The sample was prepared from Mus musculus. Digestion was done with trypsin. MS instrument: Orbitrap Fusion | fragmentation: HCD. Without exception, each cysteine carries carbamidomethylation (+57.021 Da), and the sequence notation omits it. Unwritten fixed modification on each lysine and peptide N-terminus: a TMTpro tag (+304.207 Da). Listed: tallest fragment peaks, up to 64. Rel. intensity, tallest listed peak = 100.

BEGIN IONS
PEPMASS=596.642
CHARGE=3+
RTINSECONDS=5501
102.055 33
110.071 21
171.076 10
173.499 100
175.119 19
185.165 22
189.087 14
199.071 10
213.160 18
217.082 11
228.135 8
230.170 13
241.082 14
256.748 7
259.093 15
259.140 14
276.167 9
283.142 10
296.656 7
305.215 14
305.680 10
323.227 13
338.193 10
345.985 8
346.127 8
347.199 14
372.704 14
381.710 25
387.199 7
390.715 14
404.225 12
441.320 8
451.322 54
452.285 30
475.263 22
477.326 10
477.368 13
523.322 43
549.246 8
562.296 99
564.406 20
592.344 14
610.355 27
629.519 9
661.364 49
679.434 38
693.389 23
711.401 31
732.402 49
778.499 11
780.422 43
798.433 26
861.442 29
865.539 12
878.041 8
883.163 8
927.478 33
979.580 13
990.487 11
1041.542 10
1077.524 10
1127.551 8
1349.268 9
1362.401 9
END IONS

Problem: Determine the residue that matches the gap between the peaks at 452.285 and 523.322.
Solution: Subtraction gives 71.037, which matches the residue mass of alanine (A) (71.037).

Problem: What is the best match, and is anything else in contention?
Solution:
1. FASTSEEAVSAQTR, probability 99%

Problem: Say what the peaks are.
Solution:
ion	m/z
y5	562.30
y6	661.36
y7	732.40
b2	523.32
b5-H2O	780.42
b6	927.48
immonium E	102.06
b4	711.40
b1	452.29
y8	861.44
b3	610.36
b5	798.43
b4-H2O	693.39
y4	475.26
y1	175.12
int(EE)	259.09
cleaved tag	305.22
y2-NH3	259.14
b3-H2O	592.34
int(EE-H2O)	241.08
int(ST)	189.09
y3	404.23
int(SE)	217.08
y9	990.49
int(SE-H2O)	199.07
y10	1077.52
int(ST-H2O)	171.08
y2	276.17
b8	1127.55
int(SEE)	346.13
y3-NH3	387.20

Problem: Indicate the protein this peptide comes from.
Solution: CAP-Gly domain-containing linker protein 1 (Clip1, Q922J3), residues 813 to 826.